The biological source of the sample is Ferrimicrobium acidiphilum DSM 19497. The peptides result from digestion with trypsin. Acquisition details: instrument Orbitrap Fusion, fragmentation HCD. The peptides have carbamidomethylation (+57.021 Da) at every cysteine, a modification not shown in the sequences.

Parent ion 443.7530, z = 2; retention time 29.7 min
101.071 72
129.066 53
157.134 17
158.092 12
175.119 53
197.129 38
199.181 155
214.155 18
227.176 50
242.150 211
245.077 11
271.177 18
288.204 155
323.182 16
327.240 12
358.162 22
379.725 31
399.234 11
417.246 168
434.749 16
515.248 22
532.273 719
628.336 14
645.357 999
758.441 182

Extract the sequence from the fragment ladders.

The precursor has m/z 443.7530 and charge 2+, which gives a neutral mass of 885.491 Da.

y series, C-terminal end first, starting from the mass of water plus a proton (19.018):
y1 175.119: +156.101 = R
y2 288.204: +113.085 = L/I
y3 417.246: +129.042 = E
y4 532.273: +115.027 = D
y5 645.357: +113.084 = L/I
y6 758.441: +113.084 = L/I
Whole peptide (MH+) minus the last y ion: 128.06 = possibly Q, or A + G (order not shown)

b ladder as read from the N-terminus, with a proton (1.007) as the base:
b ion 129.066: +128.059 = possibly Q, or A + G (order not shown)
b ion 242.150: +113.084 = L/I

Sequence with mass gaps: [128.059 Da]LLDELR. I and L are not distinguished.

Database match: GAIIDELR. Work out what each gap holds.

128.059 Da is GA, whose residues add up to 128.059.
Calculated mass 885.492 Da; observed 885.491 Da.

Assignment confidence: very strong
Interpreted peaks:
mz,ion
101.07,a2
129.07,b2
158.09,y1-NH3
175.12,y1
199.18,int II-CO
214.16,a3
227.18,int II
242.15,b3
245.08,int DE
271.18,y2-NH3
288.20,y2
323.18,y5 2+
358.16,int IDE
379.73,y6 2+
399.23,y3-H2O
417.25,y3
434.75,prec-H2O 2+
515.25,y4-NH3
532.27,y4
628.34,y5-NH3
645.36,y5
758.44,y6